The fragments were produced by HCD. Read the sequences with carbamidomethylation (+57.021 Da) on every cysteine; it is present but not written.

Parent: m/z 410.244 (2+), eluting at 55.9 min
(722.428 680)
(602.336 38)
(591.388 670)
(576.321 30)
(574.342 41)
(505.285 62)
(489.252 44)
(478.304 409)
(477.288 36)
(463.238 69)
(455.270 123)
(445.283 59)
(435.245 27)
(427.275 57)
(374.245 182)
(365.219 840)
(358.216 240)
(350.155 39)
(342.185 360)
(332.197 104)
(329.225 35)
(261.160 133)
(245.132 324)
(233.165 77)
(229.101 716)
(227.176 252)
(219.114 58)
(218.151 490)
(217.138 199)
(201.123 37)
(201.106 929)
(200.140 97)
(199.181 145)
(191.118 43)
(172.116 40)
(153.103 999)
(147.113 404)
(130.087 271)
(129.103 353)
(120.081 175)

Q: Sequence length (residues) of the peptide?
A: The peptide is 7 residues long.

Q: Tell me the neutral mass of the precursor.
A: By the relation M = (m/z − 1.00728) × 2, M is 818.473 Da.

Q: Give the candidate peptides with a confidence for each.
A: PMIIFAK (confidence 0.99)

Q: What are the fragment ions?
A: y1+ (147.113); y2+ (218.151); y3+ (365.219); y4+ (478.304); y5+ (591.388); y6+ (722.428); b2+ (229.101); b3+ (342.185); b4+ (455.270); b5+ (602.336); y1-H2O+ (129.103); y1-NH3+ (130.087); y2-H2O+ (200.140); y2-NH3+ (201.123); a2+ (201.106); a4+ (427.275); a5+ (574.342); internal FA-CO (191.118); internal II-CO (199.181); internal MI-CO (217.138); internal FA (219.114); internal II (227.176); internal IF-CO (233.165); internal MI (245.132); internal IF (261.160); internal IFA (332.197); internal MII (358.216); internal IIF (374.245); internal IIFA (445.283); internal MIIF (505.285); imm F (120.081)

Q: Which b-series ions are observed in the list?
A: b2, b3, b4 and b5.